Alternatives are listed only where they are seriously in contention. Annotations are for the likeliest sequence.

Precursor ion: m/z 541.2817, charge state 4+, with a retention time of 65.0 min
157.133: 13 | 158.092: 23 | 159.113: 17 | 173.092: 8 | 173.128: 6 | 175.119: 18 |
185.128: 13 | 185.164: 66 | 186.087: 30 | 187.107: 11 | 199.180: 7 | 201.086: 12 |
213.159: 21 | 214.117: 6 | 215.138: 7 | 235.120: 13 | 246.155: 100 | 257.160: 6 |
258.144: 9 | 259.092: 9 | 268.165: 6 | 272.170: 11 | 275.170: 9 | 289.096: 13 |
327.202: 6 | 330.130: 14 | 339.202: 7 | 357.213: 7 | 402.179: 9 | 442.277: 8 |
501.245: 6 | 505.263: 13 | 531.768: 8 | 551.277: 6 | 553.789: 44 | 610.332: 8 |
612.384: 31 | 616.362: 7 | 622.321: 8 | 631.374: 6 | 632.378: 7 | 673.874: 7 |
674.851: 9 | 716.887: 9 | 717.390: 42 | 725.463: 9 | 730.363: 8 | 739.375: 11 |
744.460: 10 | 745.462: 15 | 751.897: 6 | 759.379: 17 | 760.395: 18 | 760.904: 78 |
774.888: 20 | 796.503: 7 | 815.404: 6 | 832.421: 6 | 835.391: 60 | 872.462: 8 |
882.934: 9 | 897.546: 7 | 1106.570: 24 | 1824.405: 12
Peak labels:
185.164	a2
213.159	b2
257.160	y2-H2O
258.144	y2-NH3
275.170	y2
289.096	int. NAC
327.202	b3
330.130	int. AEE
402.179	int. NACL
501.245	b5
505.263	y8^2
551.277	y4
553.789	y9^2
610.332	y10^2
622.321	y5
674.851	y11^2
730.363	y12-H2O^2
739.375	y12^2
759.379	y6
774.888	y13^2
872.462	y7
882.934	y15^2
1106.570	y9
Best candidate: LVNACLAEELPHIHAFEQK (0.99)
Modified residues: none | Chemical formula: C97H152N26O28S | Calculated mass: 2161.0990 Da | Error: -0.6 ppm | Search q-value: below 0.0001 | Source protein: BolA-like protein 2 (BOLA2, Q9H3K6) | Taxon: Homo sapiens | Measured neutral mass: 2161.098 Da
Probably co-isolated: ALTALGLAVPR [z=2] - y1 175.119, b2 185.128, y2 272.170, b4 357.213, y4 442.277, y6 612.384, y7 725.463, y8 796.503, y9 897.546

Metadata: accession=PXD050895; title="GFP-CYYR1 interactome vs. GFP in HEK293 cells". Sample species: Homo sapiens. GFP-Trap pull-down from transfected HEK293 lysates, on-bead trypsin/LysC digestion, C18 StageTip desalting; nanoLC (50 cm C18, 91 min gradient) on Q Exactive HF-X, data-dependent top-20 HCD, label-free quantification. Conditions of this sample: strain: HEK293; material: cell lysate; extract: GFP-Trap affinity pull-down. Proteins were subjected to digestion with trypsin. Run on Q Exactive HF-X, fragmented with HCD.